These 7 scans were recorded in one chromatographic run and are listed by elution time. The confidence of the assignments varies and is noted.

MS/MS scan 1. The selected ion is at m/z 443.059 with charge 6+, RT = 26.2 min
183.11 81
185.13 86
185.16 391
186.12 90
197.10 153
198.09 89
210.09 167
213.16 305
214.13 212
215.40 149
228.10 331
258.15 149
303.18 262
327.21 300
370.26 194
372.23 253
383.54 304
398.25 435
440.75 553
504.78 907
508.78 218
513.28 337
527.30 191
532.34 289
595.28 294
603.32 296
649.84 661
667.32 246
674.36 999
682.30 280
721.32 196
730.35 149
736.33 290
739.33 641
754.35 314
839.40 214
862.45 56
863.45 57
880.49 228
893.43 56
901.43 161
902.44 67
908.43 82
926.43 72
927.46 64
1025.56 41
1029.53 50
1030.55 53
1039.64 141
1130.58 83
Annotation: 901.43 is y8, 1029.53 is y9 +K, 1130.58 is y10 +T, 649.84 is y12^2 +PA, 839.40 is b8, 926.43 is b9 +S, 258.15 is y2-NH3
Sequences that fit:
1. ATPRPDSNSLASSAPATKDNPDGKQK (prob. 60%)

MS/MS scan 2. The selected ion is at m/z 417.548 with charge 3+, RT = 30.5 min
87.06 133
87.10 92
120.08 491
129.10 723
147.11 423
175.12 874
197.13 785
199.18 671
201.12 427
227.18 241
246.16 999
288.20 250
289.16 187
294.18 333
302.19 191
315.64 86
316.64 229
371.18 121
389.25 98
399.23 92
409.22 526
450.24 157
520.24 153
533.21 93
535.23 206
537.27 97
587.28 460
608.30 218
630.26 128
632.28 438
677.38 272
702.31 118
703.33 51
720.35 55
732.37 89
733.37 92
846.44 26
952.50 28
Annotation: 175.12 is y1 +R, 535.23 is y4 +EQC, 632.28 is y5 +P, 316.64 is y5^2, 409.22 is b4
Sequences that fit:
1. LHTGPLPEQCR (prob. 90%)
Monoisotopic mass: 1249.6237 Da
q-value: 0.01
From protein: Mediator of RNA polymerase II transcription subunit 19 (Med19, Q8C1S0)
Protein's organism: Mus musculus

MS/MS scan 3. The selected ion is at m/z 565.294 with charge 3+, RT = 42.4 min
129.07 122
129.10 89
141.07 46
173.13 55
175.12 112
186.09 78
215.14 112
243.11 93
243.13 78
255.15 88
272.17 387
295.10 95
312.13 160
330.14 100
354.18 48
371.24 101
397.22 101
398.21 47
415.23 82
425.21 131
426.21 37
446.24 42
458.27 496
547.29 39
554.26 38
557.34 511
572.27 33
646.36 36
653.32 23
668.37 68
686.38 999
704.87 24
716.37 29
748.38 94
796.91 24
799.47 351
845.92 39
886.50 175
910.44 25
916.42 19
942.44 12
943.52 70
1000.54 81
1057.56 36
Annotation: 175.12 is y1 +R, 446.24 is y4 +PSS, 547.29 is y5 +T, 646.36 is y6 +V, 397.22 is y7^2 +F, 704.87 is y12^2, 748.38 is y13^2 +S, 796.91 is y14^2 +P, 1000.54 is y9-H2O
Sequences that fit:
1. TPSSFRQPFVTPSSR (prob. 90%)
Monoisotopic mass: 1692.8584 Da
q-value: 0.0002
From protein: Nuclear pore complex protein Nup107 (Nup107, Q8BH74)
Protein's organism: Mus musculus
Likely co-fragmented peptide: AGGGSIEVSVPR, 2+, precursor 564.80. Ions: 129.07 is b2, 186.09 is b3, 243.11 is b4, 272.17 is y2, 330.14 is b5, 371.24 is y3, 458.27 is y4, 557.34 is y5, 572.27 is b7, 686.38 is y6, 799.47 is y7, 886.50 is y8, 943.52 is y9, 1057.56 is y11

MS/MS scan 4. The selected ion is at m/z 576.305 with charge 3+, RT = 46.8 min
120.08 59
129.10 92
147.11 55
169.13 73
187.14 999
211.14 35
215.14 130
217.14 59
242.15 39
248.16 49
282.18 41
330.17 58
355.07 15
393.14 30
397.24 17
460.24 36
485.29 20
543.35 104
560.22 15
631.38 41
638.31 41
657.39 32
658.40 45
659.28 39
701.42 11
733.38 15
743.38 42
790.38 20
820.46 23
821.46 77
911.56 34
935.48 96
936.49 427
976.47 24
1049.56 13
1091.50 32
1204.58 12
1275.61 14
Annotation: 976.47 is y9, 1091.50 is y10 +D, 1204.58 is y11 +I, 1275.61 is y12 +A, 638.31 is y12^2, 743.38 is y14^2 +PL, 242.15 is b2 +IQ, 935.48 is b10-NH3
Sequences that fit:
1. IQPLAIDGGSKDEIDR (prob. 90%)
Monoisotopic mass: 1725.8897 Da
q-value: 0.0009
From protein: DNA repair and recombination protein RAD54-like (Rad54l, P70270)
Protein's organism: Mus musculus

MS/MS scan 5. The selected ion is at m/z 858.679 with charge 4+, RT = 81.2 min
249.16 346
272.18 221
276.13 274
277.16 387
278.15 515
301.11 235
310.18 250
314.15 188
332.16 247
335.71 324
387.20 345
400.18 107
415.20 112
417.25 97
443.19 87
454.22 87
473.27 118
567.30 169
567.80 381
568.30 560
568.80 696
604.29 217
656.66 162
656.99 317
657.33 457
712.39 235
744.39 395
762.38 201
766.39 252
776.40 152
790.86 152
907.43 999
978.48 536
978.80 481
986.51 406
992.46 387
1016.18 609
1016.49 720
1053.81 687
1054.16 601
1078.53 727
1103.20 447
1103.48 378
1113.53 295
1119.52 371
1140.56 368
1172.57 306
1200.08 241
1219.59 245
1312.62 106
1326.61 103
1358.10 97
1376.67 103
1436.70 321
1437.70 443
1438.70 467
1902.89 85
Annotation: 310.18 is y2 +YK, 907.43 is y7, 454.22 is y7^2, 1119.52 is y9 +PD, 1219.59 is y20^2, 387.20 is b3 +SIW, 1438.70 is b12
Sequences that fit:
1. SIWLEDIHDLTDVFRTDKKPDPANWEYK (prob. 60%)

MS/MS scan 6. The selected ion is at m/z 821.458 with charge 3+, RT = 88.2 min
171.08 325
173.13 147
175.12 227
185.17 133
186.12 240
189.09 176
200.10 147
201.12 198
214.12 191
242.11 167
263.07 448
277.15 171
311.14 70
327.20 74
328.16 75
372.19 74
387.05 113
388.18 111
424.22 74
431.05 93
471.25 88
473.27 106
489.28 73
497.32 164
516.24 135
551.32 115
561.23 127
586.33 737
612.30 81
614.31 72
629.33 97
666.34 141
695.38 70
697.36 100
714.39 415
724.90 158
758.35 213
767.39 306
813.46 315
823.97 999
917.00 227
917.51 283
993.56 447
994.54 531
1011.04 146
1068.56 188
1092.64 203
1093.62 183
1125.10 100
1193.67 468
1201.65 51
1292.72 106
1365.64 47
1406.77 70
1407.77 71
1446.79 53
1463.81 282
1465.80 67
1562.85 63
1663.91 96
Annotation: 551.32 is y4, 666.34 is y5 +D, 767.39 is y6 +T, 993.56 is y8 +II, 1092.64 is y9 +V, 1193.67 is y10 +T, 1292.72 is y11 +V, 1406.77 is y12 +N, 1463.81 is y13 +G, 1562.85 is y14 +V, 1663.91 is y15 +T, 917.51 is y17^2 +AV, 189.09 is b2 +ST, 388.18 is b4 +AQ, 516.24 is b5 +Q, 629.33 is b6 +L, 695.38 is y12-NH3^2, 1446.79 is y13-NH3, 823.97 is y15-NH3^2, 1093.62 is y20-NH3^2, 171.08 is b2-H2O, 242.11 is b3-H2O, 612.30 is b6-NH3, 173.13 is int VT-CO, 186.12 is int NV-CO, 200.10 is int AQ, 201.12 is int VT, 214.12 is int NV, 328.16 is int AQQ, 372.19 is int TVGN, 1407.77 is y12+i
Sequences that fit:
1. STAQQLAVTVGNVTVIITDFKEK (prob. 99%)
Monoisotopic mass: 2461.3428 Da
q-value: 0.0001
From protein: RING1 and YY1-binding protein (Rybp, Q8CCI5)
Protein's organism: Mus musculus

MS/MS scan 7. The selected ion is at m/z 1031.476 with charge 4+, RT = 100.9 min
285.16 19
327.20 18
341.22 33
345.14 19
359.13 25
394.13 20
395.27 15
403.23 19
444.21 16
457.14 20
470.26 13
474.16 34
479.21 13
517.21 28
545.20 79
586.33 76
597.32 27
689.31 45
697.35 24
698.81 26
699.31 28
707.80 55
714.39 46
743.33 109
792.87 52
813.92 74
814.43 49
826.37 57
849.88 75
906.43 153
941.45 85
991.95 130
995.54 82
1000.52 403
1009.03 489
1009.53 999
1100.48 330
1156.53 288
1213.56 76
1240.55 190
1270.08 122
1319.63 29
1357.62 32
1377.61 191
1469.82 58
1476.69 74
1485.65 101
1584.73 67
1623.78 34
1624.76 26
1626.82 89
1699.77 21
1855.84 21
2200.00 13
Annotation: 403.23 is y3 +EVR, 826.37 is y6 +EMY, 1240.55 is y10, 1377.61 is y11 +H, 689.31 is y11^2, 1476.69 is y12 +V, 1623.78 is y13 +F, 991.95 is y18^2, 1156.53 is y21^2 +IES, 1270.08 is y23^2 +NL, 1319.63 is y24^2 +V, 359.13 is b3 +WGD, 474.16 is b4 +D, 545.20 is b5 +A, 1357.62 is b12, 707.80 is b13^2 +G, 1485.65 is b14 +A, 743.33 is b14^2, 1584.73 is b15 +V, 792.87 is b15^2, 849.88 is b16^2 +N, 906.43 is b17^2 +L, 698.81 is b13-H2O^2, 517.21 is a5, 285.16 is int AVN, 327.20 is int VNL, 341.22 is int NLI, 345.14 is int DTGA, 470.26 is int NLIE, 597.32 is int PKEEI, 699.31 is b13-H2O^2+i
Sequences that fit:
1. WGDDAPKEEIDTGAVNLIESGACGAFVHGLEDEMYEVR (prob. 90%)
Monoisotopic mass: 4121.8623 Da
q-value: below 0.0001
From protein: Integrator complex subunit 4 (Ints4, Q8CIM8)
Protein's organism: Mus musculus

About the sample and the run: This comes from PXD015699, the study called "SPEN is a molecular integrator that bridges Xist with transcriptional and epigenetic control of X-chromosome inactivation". The origin of the sample is Mus musculus. Recorded for this sample: material: nuclear extract; extract: GFP-trap immunoprecipitate. Peptides were generated by digestion with trypsin. MS instrument: Q Exactive HF-X | fragmentation: HCD.